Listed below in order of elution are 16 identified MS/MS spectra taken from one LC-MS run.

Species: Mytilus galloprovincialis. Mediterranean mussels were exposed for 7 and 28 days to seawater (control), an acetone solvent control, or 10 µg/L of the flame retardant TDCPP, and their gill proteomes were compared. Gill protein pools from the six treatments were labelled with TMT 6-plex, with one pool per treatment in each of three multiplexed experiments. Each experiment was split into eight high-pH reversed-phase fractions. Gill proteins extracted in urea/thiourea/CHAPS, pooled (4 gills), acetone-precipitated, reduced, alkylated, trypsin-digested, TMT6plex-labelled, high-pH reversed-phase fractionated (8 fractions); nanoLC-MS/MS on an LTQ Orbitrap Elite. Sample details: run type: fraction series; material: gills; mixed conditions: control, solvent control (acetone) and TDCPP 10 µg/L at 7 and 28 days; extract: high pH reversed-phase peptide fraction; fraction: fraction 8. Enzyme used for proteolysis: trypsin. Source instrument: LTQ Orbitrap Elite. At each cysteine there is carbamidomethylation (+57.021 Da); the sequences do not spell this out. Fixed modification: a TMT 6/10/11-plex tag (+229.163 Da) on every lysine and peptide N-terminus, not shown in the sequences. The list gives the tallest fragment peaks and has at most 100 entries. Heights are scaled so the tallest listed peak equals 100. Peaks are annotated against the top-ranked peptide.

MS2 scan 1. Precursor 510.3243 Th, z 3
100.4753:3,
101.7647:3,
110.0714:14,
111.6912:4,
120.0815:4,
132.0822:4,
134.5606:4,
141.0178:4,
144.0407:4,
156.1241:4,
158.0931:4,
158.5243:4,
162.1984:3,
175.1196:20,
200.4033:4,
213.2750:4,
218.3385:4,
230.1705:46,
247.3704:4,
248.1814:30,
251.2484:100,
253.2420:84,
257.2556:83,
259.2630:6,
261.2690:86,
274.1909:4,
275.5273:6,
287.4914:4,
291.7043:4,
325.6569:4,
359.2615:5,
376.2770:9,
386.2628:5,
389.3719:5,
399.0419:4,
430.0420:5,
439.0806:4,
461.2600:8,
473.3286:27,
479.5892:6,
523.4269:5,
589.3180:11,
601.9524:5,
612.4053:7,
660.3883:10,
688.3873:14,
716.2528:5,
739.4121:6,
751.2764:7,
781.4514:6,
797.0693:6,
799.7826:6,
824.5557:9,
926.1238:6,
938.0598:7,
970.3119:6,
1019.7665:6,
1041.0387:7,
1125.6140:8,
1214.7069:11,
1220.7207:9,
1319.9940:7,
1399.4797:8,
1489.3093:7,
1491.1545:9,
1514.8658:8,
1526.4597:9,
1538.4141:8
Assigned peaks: 230.17 is whole tag, 376.28 is y1, 461.26 is b3, 473.33 is y2, 589.32 is b4, 612.41 is y3-17, 660.39 is a5, 688.39 is b5, 824.56 is y5-17
Possible identities:
- GSSQVVLRPK [good]

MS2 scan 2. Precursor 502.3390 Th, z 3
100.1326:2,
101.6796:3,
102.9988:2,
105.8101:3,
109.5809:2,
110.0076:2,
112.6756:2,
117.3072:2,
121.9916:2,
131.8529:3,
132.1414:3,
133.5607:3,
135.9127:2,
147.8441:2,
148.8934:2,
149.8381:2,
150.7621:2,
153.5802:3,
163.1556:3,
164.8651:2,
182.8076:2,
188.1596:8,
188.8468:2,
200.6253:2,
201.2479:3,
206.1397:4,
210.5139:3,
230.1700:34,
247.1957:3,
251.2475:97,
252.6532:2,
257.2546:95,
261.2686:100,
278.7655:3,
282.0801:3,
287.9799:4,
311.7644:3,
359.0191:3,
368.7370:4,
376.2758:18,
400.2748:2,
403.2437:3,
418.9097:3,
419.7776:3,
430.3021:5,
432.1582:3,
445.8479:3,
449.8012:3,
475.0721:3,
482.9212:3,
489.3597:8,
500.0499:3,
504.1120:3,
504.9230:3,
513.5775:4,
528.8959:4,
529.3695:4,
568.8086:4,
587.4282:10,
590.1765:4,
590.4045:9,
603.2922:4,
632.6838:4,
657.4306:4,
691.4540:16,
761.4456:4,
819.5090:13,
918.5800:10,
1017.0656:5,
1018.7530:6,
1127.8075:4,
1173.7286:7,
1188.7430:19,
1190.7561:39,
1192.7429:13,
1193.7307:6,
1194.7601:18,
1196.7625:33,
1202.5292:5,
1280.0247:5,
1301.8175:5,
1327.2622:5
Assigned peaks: 230.17 is whole tag, 376.28 is y1, 489.36 is y2, 587.43 is b1, 590.40 is y3, 691.45 is y4, 819.51 is y5, 918.58 is y6
Possible identities:
- KVQTTLK [good]

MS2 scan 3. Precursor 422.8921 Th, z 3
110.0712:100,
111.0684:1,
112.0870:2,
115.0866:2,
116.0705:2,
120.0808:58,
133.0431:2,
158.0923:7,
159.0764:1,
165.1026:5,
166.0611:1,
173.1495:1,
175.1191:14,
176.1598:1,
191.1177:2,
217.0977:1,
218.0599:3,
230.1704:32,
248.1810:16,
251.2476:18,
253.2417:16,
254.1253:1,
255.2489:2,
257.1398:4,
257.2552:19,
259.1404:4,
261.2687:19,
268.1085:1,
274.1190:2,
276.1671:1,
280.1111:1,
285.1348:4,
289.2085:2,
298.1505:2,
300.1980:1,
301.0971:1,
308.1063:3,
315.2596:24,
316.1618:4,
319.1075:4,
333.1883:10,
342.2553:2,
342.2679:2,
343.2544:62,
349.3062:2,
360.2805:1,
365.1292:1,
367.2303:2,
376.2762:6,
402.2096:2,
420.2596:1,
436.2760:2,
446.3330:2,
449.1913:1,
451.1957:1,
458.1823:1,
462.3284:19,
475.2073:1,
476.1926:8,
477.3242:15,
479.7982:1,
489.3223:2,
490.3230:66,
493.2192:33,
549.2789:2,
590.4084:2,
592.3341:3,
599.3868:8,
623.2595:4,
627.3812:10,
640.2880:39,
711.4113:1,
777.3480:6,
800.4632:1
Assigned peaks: 110.07 is H immonium, 112.09 is R-17 immonium, 120.08 is F immonium, 133.04 is C(cam) immonium, 158.09 is y1-17, 159.08 is internal-GT, 175.12 is y1, 218.06 is internal-CG, 230.17 is whole tag, 257.14 is internal-FH-28, 259.14 is y2-17, 276.17 is y2, 280.11 is internal-FC-28, 285.13 is internal-FH, 301.10 is internal-CGT-18, 308.11 is internal-FC, 315.26 is a1, 316.16 is y3-17, 319.11 is internal-CGT, 333.19 is y3, 343.25 is b1, 365.13 is internal-FCG, 462.33 is a2, 475.21 is y4-18, 476.19 is y4-17, 490.32 is b2, 493.22 is y4, 599.39 is a3, 623.26 is y5-17, 627.38 is b3, 640.29 is y5, 777.35 is y6
Possible identities:
- LFHFCGTR [firm]

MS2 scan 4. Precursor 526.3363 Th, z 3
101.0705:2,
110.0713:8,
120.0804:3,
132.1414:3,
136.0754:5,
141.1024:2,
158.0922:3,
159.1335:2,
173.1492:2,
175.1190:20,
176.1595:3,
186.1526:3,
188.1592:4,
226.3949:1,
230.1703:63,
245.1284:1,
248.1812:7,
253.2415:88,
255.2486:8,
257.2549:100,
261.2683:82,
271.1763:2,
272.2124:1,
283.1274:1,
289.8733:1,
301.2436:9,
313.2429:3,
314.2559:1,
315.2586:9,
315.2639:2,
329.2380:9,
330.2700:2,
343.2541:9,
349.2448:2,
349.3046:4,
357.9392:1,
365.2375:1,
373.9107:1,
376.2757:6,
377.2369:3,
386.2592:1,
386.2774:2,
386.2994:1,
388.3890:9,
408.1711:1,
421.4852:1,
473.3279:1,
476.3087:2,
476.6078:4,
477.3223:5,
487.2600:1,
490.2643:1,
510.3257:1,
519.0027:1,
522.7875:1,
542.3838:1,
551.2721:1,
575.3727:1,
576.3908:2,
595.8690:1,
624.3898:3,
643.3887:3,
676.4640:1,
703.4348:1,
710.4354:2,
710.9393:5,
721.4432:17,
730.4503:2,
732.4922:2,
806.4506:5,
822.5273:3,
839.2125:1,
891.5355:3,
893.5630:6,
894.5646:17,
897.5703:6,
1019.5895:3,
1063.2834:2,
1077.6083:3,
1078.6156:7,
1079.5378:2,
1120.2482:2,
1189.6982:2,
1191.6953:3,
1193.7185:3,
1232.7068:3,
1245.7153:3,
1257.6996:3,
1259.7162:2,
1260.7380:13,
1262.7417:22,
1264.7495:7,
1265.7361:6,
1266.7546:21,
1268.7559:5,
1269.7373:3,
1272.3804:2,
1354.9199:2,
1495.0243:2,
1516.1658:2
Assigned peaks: 101.07 is Q immonium, 136.08 is Y immonium, 158.09 is y1-17, 175.12 is y1, 230.17 is whole tag, 271.18 is y2-17, 315.26 is a1, 343.25 is b1, 386.28 is b3^2+, 386.30 is a2, 643.39 is y5, 806.45 is y6
Possible identities:
- LAKYNQILR [good]

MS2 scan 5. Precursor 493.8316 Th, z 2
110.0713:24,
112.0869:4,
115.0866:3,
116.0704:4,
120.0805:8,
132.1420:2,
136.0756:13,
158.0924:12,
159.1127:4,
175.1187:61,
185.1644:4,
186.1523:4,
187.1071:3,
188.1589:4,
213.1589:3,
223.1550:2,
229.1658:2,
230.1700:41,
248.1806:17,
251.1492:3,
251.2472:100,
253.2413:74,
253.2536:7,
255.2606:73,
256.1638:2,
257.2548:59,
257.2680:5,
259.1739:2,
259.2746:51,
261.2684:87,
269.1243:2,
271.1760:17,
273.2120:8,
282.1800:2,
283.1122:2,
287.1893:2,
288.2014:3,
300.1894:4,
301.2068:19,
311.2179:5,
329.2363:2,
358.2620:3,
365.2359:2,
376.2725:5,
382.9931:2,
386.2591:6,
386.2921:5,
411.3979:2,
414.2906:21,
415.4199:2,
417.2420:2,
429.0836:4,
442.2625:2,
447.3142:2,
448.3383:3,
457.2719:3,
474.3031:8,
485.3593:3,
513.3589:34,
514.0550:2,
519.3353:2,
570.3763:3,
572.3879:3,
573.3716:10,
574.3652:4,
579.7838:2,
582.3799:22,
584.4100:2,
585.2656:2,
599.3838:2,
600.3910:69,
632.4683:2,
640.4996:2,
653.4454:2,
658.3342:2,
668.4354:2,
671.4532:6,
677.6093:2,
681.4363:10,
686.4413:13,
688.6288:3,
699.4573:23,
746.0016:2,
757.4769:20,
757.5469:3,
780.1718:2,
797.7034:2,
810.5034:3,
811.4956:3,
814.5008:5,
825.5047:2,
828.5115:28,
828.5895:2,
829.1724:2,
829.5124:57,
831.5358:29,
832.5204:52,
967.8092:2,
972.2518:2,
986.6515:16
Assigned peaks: 112.09 is R-17 immonium, 158.09 is y1-17, 175.12 is y1, 230.17 is whole tag, 271.18 is y2-17, 273.21 is a1, 282.18 is internal-LVS-18, 287.19 is y5^2+, 288.20 is y2, 300.19 is internal-LVS, 301.21 is b1, 386.29 is a2, 414.29 is b2, 457.27 is y4-17, 474.30 is y4, 485.36 is a3, 513.36 is b3, 573.37 is y5, 582.38 is b4-18, 600.39 is b4, 699.46 is b5, 986.65 is precursor
Possible identities:
- ALVSVLR [good]

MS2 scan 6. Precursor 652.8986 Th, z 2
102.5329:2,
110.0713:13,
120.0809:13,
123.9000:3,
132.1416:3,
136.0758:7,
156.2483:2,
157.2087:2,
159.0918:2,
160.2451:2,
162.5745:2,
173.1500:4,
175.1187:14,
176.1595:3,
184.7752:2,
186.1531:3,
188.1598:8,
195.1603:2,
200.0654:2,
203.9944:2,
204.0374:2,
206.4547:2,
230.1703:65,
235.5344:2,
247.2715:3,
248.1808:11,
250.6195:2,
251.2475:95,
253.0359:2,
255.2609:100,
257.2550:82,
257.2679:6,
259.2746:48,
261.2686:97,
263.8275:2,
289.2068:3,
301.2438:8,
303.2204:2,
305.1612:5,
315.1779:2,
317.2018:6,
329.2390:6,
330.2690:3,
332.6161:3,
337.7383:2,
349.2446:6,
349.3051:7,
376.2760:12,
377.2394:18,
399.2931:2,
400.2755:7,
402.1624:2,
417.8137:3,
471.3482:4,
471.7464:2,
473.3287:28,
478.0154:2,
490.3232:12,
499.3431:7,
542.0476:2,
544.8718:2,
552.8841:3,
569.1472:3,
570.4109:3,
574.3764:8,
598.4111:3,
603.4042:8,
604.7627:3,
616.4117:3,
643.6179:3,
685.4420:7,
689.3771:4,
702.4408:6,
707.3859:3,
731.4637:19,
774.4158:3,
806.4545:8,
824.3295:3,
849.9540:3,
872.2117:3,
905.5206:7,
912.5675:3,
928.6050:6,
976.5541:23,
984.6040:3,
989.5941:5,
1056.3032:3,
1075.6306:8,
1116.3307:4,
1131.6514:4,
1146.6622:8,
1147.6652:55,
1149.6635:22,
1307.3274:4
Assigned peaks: 120.08 is F immonium, 175.12 is y1, 230.17 is whole tag, 301.24 is a1, 305.16 is y2-17, 329.24 is b1, 400.28 is b2, 471.35 is a3, 499.34 is b3, 598.41 is b4, 685.44 is b5, 689.38 is y7-18, 707.39 is y7, 806.45 is y8, 905.52 is y9, 912.57 is b8, 976.55 is y10
Possible identities:
- VAVVSVAGAFR [good]

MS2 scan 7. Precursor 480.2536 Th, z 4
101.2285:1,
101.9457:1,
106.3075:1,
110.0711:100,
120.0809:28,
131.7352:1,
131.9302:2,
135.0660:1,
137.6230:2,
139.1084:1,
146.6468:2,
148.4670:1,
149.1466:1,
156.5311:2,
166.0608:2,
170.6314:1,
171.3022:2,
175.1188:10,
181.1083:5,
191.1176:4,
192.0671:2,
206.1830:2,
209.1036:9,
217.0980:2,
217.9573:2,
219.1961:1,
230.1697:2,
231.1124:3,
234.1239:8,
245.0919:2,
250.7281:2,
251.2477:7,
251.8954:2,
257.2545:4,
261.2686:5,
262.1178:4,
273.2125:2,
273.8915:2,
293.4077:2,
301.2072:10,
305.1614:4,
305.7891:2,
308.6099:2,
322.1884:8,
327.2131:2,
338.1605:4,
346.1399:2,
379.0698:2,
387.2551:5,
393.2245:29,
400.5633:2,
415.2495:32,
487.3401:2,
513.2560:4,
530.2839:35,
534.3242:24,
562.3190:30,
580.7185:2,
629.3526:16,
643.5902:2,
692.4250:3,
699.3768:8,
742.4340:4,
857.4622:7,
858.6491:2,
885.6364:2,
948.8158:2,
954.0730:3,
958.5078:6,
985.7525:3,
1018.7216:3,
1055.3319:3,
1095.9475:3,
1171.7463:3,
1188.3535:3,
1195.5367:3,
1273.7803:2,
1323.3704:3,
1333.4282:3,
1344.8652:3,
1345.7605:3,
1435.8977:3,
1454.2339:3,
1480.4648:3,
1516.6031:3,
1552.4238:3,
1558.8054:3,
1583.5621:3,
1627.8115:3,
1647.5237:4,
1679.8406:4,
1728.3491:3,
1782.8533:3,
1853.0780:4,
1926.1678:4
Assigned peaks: 110.07 is H immonium, 120.08 is F immonium, 175.12 is y1, 181.11 is internal-HA-28, 209.10 is internal-HA, 230.17 is whole tag, 234.12 is internal-NF-28, 262.12 is internal-NF, 273.21 is a1, 301.21 is b1, 305.16 is y2-17, 322.19 is y2, 387.26 is a2, 393.22 is y3, 415.25 is b2, 513.26 is y4-17, 530.28 is y4, 534.32 is a3, 562.32 is b3, 629.35 is y5, 699.38 is b4, 742.43 is y6, 857.46 is y7, 958.51 is y8
Possible identities:
- ANFHNFTDLVHAFR [firm]

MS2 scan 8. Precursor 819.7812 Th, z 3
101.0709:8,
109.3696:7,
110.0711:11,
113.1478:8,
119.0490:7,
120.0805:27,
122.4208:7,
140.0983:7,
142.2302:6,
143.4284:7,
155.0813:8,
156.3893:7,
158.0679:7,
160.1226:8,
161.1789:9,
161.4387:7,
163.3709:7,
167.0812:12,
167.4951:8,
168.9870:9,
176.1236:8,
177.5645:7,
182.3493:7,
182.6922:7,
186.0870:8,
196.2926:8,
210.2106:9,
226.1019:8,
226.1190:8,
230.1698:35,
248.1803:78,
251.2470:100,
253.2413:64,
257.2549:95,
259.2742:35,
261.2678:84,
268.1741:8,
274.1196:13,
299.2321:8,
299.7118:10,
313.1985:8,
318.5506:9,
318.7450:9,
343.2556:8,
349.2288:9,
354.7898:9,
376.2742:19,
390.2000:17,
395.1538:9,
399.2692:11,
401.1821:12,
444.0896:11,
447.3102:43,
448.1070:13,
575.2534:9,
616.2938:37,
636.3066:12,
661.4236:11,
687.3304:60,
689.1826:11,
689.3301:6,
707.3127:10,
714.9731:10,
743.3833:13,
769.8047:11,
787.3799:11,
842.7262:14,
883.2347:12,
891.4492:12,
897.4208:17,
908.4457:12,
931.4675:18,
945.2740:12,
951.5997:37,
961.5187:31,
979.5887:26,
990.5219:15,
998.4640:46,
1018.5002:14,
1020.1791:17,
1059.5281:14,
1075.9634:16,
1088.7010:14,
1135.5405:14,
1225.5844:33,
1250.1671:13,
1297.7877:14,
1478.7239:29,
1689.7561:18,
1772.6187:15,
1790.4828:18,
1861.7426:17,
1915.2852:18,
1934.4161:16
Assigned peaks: 120.08 is F immonium, 230.17 is whole tag, 636.31 is y5, 897.42 is y7, 951.60 is a5, 979.59 is b5, 998.46 is y8, 1225.58 is y10, 1478.72 is y13
Possible identities:
- KTAGYPGVNITNFTSSWR [good]

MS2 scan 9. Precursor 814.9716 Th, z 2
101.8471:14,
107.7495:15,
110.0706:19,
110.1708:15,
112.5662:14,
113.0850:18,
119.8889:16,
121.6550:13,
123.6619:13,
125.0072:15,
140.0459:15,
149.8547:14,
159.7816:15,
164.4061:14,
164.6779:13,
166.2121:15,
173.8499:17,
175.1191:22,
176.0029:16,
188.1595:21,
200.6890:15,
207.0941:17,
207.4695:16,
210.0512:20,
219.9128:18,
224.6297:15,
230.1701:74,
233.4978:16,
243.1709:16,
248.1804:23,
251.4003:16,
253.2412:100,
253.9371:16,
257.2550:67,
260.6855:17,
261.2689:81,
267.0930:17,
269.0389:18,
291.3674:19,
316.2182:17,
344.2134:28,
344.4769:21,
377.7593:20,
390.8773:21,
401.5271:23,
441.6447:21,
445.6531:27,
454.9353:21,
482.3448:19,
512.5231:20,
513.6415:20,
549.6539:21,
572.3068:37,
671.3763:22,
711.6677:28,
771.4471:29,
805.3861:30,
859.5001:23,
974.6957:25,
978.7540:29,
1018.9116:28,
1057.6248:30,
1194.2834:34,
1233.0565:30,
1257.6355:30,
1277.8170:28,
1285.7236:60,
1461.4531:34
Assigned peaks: 175.12 is y1, 230.17 is whole tag, 316.22 is a1, 344.21 is b1, 572.31 is b3, 671.38 is b4, 859.50 is y8, 1285.72 is y12
Possible identities:
- NPMVVVGSSILQR [good]

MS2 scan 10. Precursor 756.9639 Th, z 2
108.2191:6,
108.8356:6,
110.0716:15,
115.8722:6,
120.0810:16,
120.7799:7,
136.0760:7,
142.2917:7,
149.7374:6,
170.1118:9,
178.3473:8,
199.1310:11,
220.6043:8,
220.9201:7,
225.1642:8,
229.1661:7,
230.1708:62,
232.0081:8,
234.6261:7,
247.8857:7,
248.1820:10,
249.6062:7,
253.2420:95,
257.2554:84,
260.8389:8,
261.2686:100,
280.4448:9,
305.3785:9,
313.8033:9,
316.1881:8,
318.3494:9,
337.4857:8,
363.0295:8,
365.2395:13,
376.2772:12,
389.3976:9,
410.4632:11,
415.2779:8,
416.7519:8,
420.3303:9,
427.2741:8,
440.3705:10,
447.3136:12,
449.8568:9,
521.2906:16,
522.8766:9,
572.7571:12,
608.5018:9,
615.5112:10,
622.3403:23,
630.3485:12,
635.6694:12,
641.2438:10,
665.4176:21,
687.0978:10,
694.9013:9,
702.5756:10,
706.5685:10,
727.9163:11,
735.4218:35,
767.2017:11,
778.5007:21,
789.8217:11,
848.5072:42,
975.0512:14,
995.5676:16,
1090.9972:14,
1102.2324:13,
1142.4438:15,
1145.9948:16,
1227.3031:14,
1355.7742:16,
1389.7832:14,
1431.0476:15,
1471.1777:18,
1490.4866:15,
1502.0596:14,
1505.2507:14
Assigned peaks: 120.08 is F immonium, 136.08 is Y immonium, 230.17 is whole tag, 365.24 is a1, 376.28 is y1, 447.31 is y2, 521.29 is b2, 622.34 is b3, 665.42 is y4, 735.42 is b4, 778.50 is y5, 848.51 is b5, 995.57 is b6
Possible identities:
- YQTLLFAAK [firm]

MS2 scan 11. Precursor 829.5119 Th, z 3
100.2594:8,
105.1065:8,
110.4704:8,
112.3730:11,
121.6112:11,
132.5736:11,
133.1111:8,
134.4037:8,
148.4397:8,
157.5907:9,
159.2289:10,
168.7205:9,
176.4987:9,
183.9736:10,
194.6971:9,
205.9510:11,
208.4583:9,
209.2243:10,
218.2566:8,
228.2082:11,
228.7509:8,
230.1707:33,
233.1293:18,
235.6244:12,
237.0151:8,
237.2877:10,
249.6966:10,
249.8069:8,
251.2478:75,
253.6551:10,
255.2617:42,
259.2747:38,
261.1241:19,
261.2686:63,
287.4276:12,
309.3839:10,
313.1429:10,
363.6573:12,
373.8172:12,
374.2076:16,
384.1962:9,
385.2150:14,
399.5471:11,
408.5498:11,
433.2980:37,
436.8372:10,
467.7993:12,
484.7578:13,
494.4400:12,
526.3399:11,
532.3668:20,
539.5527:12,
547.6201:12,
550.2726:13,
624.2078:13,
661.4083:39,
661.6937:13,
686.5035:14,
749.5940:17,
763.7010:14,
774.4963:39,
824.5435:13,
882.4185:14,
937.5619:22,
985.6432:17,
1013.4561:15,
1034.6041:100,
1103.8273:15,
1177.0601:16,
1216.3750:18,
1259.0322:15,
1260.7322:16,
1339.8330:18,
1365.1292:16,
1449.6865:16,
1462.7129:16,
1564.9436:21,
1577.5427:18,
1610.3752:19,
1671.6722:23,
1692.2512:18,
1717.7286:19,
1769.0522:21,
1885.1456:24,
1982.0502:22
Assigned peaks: 230.17 is whole tag, 374.21 is internal-LPY, 433.30 is y2, 532.37 is y3, 661.41 is y4, 686.50 is b2, 774.50 is y5, 937.56 is y6, 985.64 is b5, 1034.60 is y7, 1339.83 is b9
Possible identities:
- VKPTTPLGSLPYLEVGK [firm]

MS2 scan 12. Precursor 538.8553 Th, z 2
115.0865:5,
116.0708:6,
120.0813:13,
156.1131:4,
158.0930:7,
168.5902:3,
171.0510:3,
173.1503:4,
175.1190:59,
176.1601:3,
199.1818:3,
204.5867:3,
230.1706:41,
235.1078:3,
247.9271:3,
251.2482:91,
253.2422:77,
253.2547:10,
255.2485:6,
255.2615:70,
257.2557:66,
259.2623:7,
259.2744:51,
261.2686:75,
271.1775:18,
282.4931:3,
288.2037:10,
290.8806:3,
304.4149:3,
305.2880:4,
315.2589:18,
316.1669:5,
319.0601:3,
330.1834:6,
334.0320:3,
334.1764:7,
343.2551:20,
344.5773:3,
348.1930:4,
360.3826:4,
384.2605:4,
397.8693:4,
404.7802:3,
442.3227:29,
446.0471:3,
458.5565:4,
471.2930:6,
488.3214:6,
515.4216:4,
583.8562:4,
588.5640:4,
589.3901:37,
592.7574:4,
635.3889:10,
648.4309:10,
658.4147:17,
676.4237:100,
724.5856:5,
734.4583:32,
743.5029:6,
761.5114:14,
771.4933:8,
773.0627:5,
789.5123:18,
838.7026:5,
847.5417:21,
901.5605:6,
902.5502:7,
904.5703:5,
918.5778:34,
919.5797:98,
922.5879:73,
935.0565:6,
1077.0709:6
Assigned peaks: 120.08 is F immonium, 158.09 is y1-17, 175.12 is y1, 230.17 is whole tag, 271.18 is y2-17, 288.20 is y2, 315.26 is a1, 316.17 is internal-VFS-18, 330.18 is internal-FSI-18, 334.18 is internal-VFS, 343.26 is b1, 348.19 is internal-FSI, 384.26 is y3-17, 442.32 is b2, 471.29 is y4-17, 488.32 is y4, 589.39 is b3, 635.39 is y5, 648.43 is a4, 658.41 is b4-18, 676.42 is b4, 734.46 is y6, 761.51 is a5, 771.49 is b5-18, 789.51 is b5
Possible identities:
- LVFSIIR [good]

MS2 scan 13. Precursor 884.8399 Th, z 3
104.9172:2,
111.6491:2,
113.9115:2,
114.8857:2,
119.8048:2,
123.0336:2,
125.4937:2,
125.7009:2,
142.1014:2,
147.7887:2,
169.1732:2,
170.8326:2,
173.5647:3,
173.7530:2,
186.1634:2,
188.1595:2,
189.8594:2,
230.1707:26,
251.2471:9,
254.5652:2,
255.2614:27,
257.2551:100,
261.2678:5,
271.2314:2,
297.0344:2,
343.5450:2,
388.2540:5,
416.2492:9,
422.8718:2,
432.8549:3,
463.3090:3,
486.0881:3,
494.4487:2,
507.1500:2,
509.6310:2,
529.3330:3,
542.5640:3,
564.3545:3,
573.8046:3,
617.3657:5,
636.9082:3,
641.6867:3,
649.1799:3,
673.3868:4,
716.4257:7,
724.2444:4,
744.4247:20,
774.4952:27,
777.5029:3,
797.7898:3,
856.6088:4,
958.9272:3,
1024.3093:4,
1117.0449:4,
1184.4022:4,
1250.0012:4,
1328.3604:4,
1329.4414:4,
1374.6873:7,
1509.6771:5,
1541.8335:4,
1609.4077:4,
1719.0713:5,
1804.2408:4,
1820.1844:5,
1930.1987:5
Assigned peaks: 230.17 is whole tag, 388.25 is a1, 416.25 is b1, 463.31 is y2, 529.33 is b2, 564.35 is y3, 673.39 is b4, 716.43 is a5, 744.42 is b5, 774.50 is y5, 1374.69 is b11
Possible identities:
- WISGAPMTVSDFKPLTSK [good]

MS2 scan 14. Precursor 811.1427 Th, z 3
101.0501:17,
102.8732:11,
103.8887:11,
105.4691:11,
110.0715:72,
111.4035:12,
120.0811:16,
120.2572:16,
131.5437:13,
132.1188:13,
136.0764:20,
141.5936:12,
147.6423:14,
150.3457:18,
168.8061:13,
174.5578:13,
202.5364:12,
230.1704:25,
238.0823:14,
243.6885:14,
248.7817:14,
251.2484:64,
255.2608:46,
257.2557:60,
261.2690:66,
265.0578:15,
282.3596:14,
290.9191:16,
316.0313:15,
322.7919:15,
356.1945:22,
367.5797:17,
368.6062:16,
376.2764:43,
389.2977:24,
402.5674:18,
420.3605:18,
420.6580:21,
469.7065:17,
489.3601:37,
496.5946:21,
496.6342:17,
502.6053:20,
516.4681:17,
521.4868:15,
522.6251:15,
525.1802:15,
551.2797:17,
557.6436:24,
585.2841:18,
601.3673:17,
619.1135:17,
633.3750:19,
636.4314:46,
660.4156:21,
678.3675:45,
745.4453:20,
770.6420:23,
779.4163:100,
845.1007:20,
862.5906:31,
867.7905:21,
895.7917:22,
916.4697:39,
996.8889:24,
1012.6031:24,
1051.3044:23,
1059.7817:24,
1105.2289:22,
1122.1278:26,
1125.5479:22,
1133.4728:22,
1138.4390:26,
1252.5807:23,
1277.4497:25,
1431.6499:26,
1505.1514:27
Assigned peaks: 110.07 is H immonium, 120.08 is F immonium, 136.08 is Y immonium, 230.17 is whole tag, 356.19 is internal-NQL, 376.28 is y1, 489.36 is y2, 636.43 is y3, 678.37 is b4, 779.42 is b5, 862.59 is y5, 916.47 is b6
Possible identities:
- YGIDTHNVVVNQLLFLK [good]

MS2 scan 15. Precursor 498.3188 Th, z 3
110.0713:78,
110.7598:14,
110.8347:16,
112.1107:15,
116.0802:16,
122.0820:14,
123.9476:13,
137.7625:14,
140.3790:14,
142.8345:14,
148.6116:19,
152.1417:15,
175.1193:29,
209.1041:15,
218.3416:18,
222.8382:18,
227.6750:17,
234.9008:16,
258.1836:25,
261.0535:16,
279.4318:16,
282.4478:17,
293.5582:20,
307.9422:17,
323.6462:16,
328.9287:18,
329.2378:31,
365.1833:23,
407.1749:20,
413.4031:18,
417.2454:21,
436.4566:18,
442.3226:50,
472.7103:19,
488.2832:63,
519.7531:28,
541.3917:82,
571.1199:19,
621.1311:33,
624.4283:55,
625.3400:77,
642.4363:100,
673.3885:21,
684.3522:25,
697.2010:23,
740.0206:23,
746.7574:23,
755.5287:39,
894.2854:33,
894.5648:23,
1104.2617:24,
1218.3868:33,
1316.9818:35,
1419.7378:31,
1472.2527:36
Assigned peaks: 110.07 is H immonium, 175.12 is y1, 209.10 is internal-HA, 329.24 is b1, 417.25 is y3, 442.32 is b2, 488.28 is y4, 541.39 is b3, 624.43 is b4-18, 625.34 is y5, 642.44 is b4, 755.53 is b5
Possible identities:
- VLVTLIHALER [firm]

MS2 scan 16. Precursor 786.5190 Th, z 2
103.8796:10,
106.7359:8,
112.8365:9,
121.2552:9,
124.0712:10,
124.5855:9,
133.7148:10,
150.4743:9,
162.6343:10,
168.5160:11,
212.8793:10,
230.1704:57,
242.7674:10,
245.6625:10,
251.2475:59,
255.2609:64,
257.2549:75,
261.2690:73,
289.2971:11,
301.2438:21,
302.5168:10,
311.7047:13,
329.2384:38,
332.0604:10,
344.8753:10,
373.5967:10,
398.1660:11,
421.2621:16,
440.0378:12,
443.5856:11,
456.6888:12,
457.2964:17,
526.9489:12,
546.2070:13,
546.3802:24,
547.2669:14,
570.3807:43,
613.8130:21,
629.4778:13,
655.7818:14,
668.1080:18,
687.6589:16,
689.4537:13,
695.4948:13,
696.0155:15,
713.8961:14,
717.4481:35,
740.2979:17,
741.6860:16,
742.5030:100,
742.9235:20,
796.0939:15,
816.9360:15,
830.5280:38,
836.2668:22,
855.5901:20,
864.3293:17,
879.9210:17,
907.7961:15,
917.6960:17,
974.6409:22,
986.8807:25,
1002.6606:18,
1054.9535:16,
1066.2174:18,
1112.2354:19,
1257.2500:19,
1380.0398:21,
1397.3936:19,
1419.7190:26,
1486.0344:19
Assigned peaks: 230.17 is whole tag, 301.24 is a1, 329.24 is b1, 457.30 is b2, 546.38 is y3, 570.38 is b3, 689.45 is a4, 717.45 is b4, 742.50 is y5, 830.53 is b5, 855.59 is y6, 1002.66 is y7
Possible identities:
- VQLFLPVLGK [firm]